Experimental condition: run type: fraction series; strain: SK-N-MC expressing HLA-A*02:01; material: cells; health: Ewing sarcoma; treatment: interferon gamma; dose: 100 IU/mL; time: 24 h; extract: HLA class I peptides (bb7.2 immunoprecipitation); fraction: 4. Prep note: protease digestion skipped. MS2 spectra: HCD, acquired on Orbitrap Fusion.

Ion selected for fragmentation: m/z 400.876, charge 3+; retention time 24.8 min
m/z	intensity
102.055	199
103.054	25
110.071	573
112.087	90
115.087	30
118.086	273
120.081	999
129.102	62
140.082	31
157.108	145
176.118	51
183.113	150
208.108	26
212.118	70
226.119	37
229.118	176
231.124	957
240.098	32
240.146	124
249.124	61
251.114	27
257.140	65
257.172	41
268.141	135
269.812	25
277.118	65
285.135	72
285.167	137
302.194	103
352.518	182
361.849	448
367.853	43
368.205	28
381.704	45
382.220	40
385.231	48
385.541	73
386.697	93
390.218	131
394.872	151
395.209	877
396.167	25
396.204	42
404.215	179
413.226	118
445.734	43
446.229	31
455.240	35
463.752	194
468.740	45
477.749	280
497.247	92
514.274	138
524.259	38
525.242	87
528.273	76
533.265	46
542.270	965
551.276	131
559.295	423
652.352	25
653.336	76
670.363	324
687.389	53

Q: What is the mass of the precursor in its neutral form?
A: 1199.606 Da, obtained as 3 × (m/z − 1.00728).

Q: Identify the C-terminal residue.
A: V = valine.

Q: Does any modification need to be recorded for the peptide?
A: No modification to report.

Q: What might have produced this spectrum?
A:
1. RQQEKHFEV [99%]

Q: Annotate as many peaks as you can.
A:
118.086  y1
285.167  b2
413.226  b3
542.270  b4
670.363  b5
404.215  b6^2
477.749  b7^2
229.118  y2-18
268.141  b2-17
524.259  b4-18
525.242  b4-17
652.352  b5-18
653.336  b5-17
468.740  b7-18^2
533.265  b8-18^2
257.172  a2
385.231  a3
514.274  a4
394.872  p-18^3
249.124  internal FE-28
257.140  internal HF-28
277.118  internal FE
285.135  internal HF
102.055  immonium E
110.071  immonium H
112.087  immonium R-17
120.081  immonium F